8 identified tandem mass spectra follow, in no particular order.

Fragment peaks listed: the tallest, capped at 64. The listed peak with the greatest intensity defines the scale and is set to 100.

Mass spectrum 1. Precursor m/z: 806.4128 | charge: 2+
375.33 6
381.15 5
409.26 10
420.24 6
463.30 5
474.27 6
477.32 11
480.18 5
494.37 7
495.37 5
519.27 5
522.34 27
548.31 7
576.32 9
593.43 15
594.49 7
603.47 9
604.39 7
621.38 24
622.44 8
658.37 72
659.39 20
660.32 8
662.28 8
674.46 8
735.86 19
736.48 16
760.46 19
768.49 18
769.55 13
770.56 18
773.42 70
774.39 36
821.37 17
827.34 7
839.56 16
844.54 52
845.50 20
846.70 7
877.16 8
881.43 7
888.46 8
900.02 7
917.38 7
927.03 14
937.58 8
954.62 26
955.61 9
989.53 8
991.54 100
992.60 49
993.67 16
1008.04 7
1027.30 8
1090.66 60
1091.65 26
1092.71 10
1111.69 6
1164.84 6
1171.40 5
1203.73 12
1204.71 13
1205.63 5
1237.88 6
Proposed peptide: GFGFIVFADPSVAER [99%]
Molecular formula: C76H110N18O21
Order not shown by the fragments: G1-F4, P10-S11, A13-R15
What each peak is:
mz,ion
375.33,y3
409.26,b4
474.27,y4
494.37,a5
522.34,b5
593.43,a6
603.47,b6-H2O
621.38,b6
622.44,b6+i
658.37,y6
659.39,y6+i
768.49,b7
773.42,y7
774.39,y7+i
839.56,b8
844.54,y8
845.50,y8+i
954.62,b9
955.61,b9+i
991.54,y9
992.60,y9+i
1090.66,y10
1091.65,y10+i
1203.73,y11

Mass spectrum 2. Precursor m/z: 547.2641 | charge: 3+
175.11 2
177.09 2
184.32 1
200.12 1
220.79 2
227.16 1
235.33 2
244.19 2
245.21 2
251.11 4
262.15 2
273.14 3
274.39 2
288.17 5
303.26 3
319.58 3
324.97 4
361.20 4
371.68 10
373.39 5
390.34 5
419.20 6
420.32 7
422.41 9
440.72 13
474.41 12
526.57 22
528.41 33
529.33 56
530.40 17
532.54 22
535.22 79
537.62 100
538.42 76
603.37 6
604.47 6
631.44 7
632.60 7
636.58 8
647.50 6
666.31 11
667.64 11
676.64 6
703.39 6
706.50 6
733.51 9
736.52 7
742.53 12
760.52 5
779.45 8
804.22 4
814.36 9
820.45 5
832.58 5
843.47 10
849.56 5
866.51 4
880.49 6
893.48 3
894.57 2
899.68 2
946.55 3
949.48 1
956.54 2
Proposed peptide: M[+15.9949]GQM[+15.9949]SVLTGTQGEIR [99%]
Molecular formula: C65H114N20O25S2
Order not shown by the fragments: M1-S5, T10-Q11, G12-E13
What each peak is:
mz,ion
175.11,y1
288.17,y2
371.68,y7-H2O²⁺
390.34,b7²⁺
422.41,y8-H2O²⁺
440.72,b8²⁺
474.41,y4
528.41,y10-H2O²⁺
537.62,y10²⁺
666.31,b6
703.39,y6
733.51,b14²⁺
742.53,y7-H2O
760.52,y7
779.45,b7
843.47,y8-H2O
880.49,b8

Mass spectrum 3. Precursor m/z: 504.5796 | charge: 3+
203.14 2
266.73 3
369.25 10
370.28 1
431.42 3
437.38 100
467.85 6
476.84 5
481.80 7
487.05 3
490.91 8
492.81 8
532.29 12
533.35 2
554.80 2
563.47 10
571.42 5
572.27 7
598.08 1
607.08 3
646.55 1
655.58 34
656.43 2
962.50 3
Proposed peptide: DSPANASHSLYPPR [90%]
Molecular formula: C65H98N20O22
Order not shown by the fragments: D1-S2, N5-L10, P12-R14
What each peak is:
mz,ion
203.14,b2
266.73,y4²⁺
369.25,y3
370.28,y3+i
437.38,y12³⁺
481.80,b10-H2O²⁺
490.91,b10²⁺
532.29,y4
533.35,y4+i
563.47,b11-H2O²⁺
571.42,y10²⁺
572.27,b11²⁺
607.08,y11²⁺
655.58,y12²⁺
962.50,b10-H2O

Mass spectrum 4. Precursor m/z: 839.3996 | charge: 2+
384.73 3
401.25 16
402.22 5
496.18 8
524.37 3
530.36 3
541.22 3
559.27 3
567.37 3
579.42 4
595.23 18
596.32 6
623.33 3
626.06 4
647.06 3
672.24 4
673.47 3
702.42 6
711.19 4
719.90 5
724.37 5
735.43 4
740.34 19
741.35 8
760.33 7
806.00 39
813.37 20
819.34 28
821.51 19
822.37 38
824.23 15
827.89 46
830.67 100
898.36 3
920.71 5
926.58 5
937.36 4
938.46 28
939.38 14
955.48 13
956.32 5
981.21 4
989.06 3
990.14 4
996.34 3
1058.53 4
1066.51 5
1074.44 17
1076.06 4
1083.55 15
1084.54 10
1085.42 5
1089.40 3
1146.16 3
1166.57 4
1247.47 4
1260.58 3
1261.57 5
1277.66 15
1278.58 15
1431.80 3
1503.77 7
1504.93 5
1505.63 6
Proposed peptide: [-17.0265]-QQQQVQNTPNQPER [99%]
Molecular formula: C68H108N24O26
Order not shown by the fragments: Q1-Q2, N7-T8, P9-Q11, P12-E13
What each peak is:
mz,ion
401.25,y3
402.22,y3+i
496.18,b4
567.37,a5
595.23,b5
596.32,b5+i
719.90,y12²⁺
740.34,y6
741.35,y6+i
819.34,b7-H2O
830.67,p-H2O²⁺
937.36,y8-H2O
938.46,b8
939.38,b8+i
955.48,y8
956.32,y8+i
1066.51,y9-NH3
1083.55,y9
1084.54,y9+i
1260.58,b11-NH3
1277.66,b11
1503.77,b13
1504.93,b13+i

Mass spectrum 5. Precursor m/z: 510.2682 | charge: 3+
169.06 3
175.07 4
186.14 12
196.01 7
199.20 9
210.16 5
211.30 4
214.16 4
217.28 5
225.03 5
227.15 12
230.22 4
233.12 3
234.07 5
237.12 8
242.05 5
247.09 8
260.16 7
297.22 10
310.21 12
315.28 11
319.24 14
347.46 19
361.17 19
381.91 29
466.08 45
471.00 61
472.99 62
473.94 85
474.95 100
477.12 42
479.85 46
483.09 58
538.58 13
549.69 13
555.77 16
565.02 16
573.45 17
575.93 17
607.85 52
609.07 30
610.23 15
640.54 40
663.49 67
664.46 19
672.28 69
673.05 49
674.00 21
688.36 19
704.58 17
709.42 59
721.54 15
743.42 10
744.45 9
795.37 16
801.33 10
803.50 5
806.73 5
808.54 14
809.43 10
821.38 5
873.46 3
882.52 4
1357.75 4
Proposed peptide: GKEGLVHVSQM[+15.9949]ATR [99%]
Molecular formula: C63H109N21O21S
Order not shown by the fragments: G1-K2, G4-V6, S9-T13
What each peak is:
mz,ion
169.06,b2-NH3
175.07,y1
186.14,b2
297.22,b3-H2O
315.28,b3
361.17,b7²⁺
472.99,y8²⁺
607.85,y11²⁺
663.49,y12-H2O²⁺
672.28,y12²⁺
709.42,y6
721.54,b7
803.50,b8-NH3
808.54,y7

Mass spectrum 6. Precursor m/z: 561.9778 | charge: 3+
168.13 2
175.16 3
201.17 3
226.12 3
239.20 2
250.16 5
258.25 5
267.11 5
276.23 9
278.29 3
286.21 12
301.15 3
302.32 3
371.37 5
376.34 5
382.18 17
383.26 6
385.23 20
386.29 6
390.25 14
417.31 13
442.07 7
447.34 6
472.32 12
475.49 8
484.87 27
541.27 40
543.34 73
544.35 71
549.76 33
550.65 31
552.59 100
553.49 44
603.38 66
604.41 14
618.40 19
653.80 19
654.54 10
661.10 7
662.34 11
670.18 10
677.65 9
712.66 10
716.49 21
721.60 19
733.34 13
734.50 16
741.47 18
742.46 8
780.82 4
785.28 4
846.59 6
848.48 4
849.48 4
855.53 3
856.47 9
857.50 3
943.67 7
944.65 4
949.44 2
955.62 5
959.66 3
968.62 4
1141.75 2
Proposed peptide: NKYHPTNLLSVIER [99%]
Molecular formula: C75H122N22O22
Order not shown by the fragments: N1-K2, Y3-H4, P5-T6, I12-E13
What each peak is:
mz,ion
175.16,y1
226.12,b2-NH3
286.21,y2-H2O or b7³⁺
371.37,b6²⁺
390.25,b10³⁺
417.31,y3
472.32,y8²⁺
484.87,b8²⁺
541.27,b9²⁺
543.34,b4
603.38,y5
604.41,y5+i
712.66,y12-H2O²⁺
716.49,y6
721.60,y12²⁺
741.47,b6
742.46,b6+i
855.53,b7
943.67,y8
944.65,y8+i
968.62,b8
1141.75,y10

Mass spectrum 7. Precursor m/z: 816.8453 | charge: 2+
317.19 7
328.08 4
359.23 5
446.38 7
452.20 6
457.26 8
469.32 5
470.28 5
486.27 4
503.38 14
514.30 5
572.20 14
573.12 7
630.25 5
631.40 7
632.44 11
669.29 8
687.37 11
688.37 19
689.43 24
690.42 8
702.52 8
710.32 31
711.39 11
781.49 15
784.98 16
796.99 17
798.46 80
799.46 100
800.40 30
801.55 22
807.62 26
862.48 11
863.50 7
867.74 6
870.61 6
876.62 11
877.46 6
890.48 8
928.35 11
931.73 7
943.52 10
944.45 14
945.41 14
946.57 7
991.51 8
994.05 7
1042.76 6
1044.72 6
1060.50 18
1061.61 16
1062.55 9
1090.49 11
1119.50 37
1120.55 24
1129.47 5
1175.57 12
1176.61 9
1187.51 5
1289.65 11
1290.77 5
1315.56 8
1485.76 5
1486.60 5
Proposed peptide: NDNGIGGENSNDDGVR [90%]
Molecular formula: C61H97N23O30
Order not shown by the fragments: N1-D2, G4-I5, N9-D12, D13-R16
What each peak is:
mz,ion
446.38,y4
486.27,a5
503.38,y9²⁺
514.30,b5
702.52,y14²⁺
807.62,p-H2O²⁺
876.62,y8
877.46,y8+i
1119.50,y11
1120.55,y11+i
1187.51,b12
1289.65,y13
1290.77,y13+i

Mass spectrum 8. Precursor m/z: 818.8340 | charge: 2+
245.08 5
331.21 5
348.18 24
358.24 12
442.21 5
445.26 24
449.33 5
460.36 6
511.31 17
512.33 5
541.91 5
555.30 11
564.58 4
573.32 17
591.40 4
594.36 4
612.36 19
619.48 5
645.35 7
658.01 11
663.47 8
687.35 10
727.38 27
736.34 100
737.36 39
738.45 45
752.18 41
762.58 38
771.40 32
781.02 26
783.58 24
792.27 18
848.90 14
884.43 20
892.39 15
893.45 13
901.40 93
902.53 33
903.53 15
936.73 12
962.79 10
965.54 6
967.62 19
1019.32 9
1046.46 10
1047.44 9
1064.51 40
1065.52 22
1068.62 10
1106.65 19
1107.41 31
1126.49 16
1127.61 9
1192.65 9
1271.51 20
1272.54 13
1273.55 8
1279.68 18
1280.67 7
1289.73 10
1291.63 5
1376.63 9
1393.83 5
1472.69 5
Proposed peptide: [+42.0106]-ADESQYSSDTYSNK [99%]
Molecular formula: C67H97N17O31
Order not shown by the fragments: D2-E3, N13-K14
What each peak is:
mz,ion
331.21,y3-NH3
348.18,y3
358.24,b3
442.21,y8-H2O²⁺
445.26,b4
511.31,y4
512.33,y4+i
555.30,b5-H2O
573.32,b5
594.36,y5-H2O
612.36,y5
727.38,y6
736.34,b6
737.36,b6+i
762.58,y13²⁺
884.43,y8-NH3
892.39,b8-H2O
901.40,y8
902.53,y8+i
1046.46,y9-H2O
1064.51,y9
1065.52,y9+i
1126.49,b10
1127.61,b10+i
1192.65,y10
1271.51,b11-H2O
1279.68,y11
1280.67,y11+i
1376.63,b12
1472.69,b13-H2O

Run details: Sample species: Arabidopsis thaliana. Proteolytic enzyme: trypsin. Instrument of acquisition: LTQ Orbitrap Velos. The fragment scans are low resolution (about ±0.5 m/z).